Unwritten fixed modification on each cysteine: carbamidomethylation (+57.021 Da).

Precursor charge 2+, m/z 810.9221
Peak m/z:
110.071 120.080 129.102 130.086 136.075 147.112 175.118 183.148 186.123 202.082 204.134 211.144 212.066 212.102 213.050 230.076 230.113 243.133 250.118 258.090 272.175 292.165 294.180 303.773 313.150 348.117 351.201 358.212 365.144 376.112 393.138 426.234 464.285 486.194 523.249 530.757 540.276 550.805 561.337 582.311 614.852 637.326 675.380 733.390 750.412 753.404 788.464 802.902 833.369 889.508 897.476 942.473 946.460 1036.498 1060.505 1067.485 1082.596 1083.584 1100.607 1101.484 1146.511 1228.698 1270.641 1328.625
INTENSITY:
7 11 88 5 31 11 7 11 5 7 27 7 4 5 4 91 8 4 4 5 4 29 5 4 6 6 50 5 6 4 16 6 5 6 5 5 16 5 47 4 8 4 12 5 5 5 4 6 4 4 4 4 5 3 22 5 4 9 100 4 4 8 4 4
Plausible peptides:
1) DNYKPNTLNPIFGK (confident, 99%)
Mods: none; Molecular formula: C74H113N19O22; Calculated mass: 1619.8308 Da; Precursor mass error: -0.7 ppm; Matched intensity: 86%; Neutral mass: 1619.830 Da; Order taken from the database: P5-N6
Ions assigned:
* 120.08 = immonium F
* 129.10 = y1-H2O
* 130.09 = y1-NH3
* 136.08 = immonium Y
* 147.11 = y1
* 183.15 = PI-CO internal
* 186.12 = y2-H2O
* 202.08 = a2
* 204.13 = y2
* 211.14 = PI internal
* 212.07 = b2-H2O
* 212.10 = PN internal
* 213.05 = b2-NH3
* 230.08 = b2
* 292.17 = YK internal
* 313.15 = PNT internal
* 351.20 = y3
* 358.21 = PIF internal
* 365.14 = a3
* 376.11 = b3-NH3
* 393.14 = b3
* 426.23 = PNTL internal
* 464.29 = y4
* 530.76 = b9++
* 540.28 = PNTLN internal
* 550.81 = y10++
* 561.34 = y5
* 614.85 = y11++
* 637.33 = PNTLNP internal
* 675.38 = y6
* 753.40 = y13++
* 788.46 = y7
* 833.37 = b7
* 889.51 = y8
* 946.46 = b8
* 1060.51 = b9
* 1082.60 = y10-H2O
* 1083.58 = y10-NH3
* 1100.61 = y10
* 1228.70 = y11
* 1270.64 = b11

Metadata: The sample was prepared from Actinia fragacea. Conditions of this sample: material: nematocysts; extract: SDT buffer protein extract, trypsin digest. Cleavage enzyme: trypsin. Run on Q Exactive HF.